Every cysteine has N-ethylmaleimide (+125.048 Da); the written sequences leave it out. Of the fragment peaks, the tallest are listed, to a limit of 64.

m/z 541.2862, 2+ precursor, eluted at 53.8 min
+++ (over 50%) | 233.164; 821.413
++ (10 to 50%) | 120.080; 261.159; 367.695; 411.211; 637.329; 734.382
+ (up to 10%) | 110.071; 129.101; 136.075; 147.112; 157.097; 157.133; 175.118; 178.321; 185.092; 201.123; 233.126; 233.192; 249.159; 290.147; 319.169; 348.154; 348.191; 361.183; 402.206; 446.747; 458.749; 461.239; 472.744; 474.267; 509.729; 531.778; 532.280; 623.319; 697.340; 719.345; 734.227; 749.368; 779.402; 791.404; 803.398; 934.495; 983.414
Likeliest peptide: FISPYLADR, very high, 99%
PTMs: none
Formula: C51H76N12O14
Precursor mass error: -2.4 ppm
Backbone bonds with an ion: 8 of 8
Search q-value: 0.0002
Measured neutral mass: 1080.558 Da
Stretches of unproven order: none
Assigned peaks:
120.080 Imm-F
136.075 Imm-Y
157.097 internal SP-CO
175.118 y1
185.092 internal SP
201.123 internal IS
233.164 a2
261.159 b2
290.147 y2
319.169 y5^2+
348.154 internal SPY
348.191 b3
361.183 y3
367.695 y6^2+
402.206 y7-H2O^2+
411.211 y7^2+
458.749 y8-H2O^2+
461.239 internal ISPY
474.267 y4
532.280 precursor-H2O^2+
637.329 y5
734.382 y6
803.398 y7-H2O
821.413 y7
934.495 y8

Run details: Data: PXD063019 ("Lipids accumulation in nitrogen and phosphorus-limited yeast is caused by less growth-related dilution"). The study covers Yarrowia lipolytica and Rhodotorula toruloides. The sample: strain: IFO0880; material: cells; method: label-free data-dependent acquisition, Orbitrap Fusion Lumos. The peptides come from proteins digested with trypsin. MS/MS fragmentation: HCD.